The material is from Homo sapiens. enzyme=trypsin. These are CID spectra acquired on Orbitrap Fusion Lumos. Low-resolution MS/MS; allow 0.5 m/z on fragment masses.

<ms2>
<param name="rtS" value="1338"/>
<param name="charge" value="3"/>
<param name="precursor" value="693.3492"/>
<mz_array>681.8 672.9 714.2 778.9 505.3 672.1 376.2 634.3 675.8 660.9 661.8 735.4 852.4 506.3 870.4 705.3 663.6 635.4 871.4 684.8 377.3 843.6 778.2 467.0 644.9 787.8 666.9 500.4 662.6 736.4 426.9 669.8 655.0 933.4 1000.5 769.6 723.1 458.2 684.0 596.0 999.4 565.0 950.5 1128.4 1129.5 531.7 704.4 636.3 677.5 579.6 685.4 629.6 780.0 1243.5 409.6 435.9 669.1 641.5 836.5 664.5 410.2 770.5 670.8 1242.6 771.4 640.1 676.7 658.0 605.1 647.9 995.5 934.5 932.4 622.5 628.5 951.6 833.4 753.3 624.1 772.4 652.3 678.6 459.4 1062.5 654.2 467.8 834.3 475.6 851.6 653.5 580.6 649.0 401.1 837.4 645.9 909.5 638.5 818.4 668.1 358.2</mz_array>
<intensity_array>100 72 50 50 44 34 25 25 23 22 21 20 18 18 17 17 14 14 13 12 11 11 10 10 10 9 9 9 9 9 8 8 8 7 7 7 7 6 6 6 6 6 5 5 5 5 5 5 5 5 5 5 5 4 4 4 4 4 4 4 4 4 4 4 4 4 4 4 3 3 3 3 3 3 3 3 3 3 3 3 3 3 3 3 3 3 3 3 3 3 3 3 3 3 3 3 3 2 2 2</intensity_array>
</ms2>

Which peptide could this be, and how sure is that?
(tmt)-NNPESVEENTTEEK(tmt)
P(correct): 99%

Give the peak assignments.
505.3 → y(2)
672.1 → b(10)^2+
376.2 → y(1)
634.3 → y(3)
735.4 → y(4)
852.4 → b(6)-H2O or b(13)^2+
506.3 → y(2) isotope
870.4 → b(6)
663.6 → b(10)-H2O^2+
635.4 → y(3) isotope
787.8 → b(12)^2+
500.4 → b(7)^2+
736.4 → y(4) isotope
933.4 → y(6)-NH3
458.2 → b(2)
999.4 → b(7)
950.5 → y(6)
1128.4 → b(8)
836.5 → y(5)
1242.6 → b(9)
934.5 → y(6)-NH3 isotope
951.6 → y(6) isotope
837.4 → y(5) isotope
818.4 → y(5)-H2O

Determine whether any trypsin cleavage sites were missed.
Missed sites: 0.

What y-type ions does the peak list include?
y1, y2, y3, y4, y5 and y6.

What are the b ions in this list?
b2, b6, b7, b8, b9, b10 and b12.

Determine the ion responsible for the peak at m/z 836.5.
The m/z 836.5 peak is y(5), meaning the last 5 residues (TTEEK), charge 1+.